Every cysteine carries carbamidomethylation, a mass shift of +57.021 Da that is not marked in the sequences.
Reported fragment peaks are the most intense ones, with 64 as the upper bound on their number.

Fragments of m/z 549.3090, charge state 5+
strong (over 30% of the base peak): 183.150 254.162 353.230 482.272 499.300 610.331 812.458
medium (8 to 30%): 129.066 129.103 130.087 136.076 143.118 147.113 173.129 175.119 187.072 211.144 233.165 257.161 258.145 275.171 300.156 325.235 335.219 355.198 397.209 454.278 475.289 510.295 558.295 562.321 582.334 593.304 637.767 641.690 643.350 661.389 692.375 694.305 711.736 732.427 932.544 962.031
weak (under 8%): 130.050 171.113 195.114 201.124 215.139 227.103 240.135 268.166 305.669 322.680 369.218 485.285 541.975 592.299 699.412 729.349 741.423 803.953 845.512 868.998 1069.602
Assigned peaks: 129.103 y(1)-H2O, 130.087 y(1)-NH3, 143.118 int. LG-CO, 147.113 y(1), 171.113 int. LG, 173.129 int. SL-CO, 183.150 int. PL-CO, 187.072 int. GE, 201.124 int. SL, 211.144 int. PL, 227.103 int. PE, 254.162 b(2), 257.161 y(2)-H2O, 258.145 y(2)-NH3, 268.166 int. PLG, 275.171 y(2), 300.156 int. LGE, 305.669 b(5) 2+, 325.235 a(3), 335.219 b(3)-H2O, 353.230 b(3), 355.198 int. PEK, 397.209 int. PLGE, 454.278 a(4), 475.289 y(4), 482.272 b(4), 510.295 int. PLGEI, 541.975 y(15) 3+, 562.321 y(5), 582.334 a(5), 593.304 b(5)-NH3, 610.331 b(5), 641.690 y(18) 3+, 661.389 y(6), 692.375 int. PEKSLH, 699.412 y(13) 2+, 711.736 y(20) 3+, 732.427 y(7), 803.953 y(15)-NH3 2+, 812.458 y(15) 2+, 845.512 y(8), 868.998 y(16) 2+, 932.544 y(9), 962.031 y(18) 2+, 1069.602 y(10)
Candidate sequences:
#1 RPVEQPLGEIPEKSLHSIAVSSIQK (almost certain, 99%)
Modifications: none; Chemical formula: C121H204N34O38; Precursor mass error: +0.4 ppm; Share of listed intensity explained: 79%; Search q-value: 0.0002; Protein's organism: Homo sapiens; Precursor neutral mass: 2741.509 Da; Residues whose order the peaks leave open: R1-P2, P6-L7, G8-E9, P11-E12, K13-L15, S22-I23

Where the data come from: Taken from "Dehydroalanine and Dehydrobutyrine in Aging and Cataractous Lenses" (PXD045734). Organism: Homo sapiens. Conditions of this sample: material: lens fiber cells; extract: urea-insoluble fraction. Protease for the digest: trypsin. The instrument was Q Exactive, and the fragmentation method was HCD.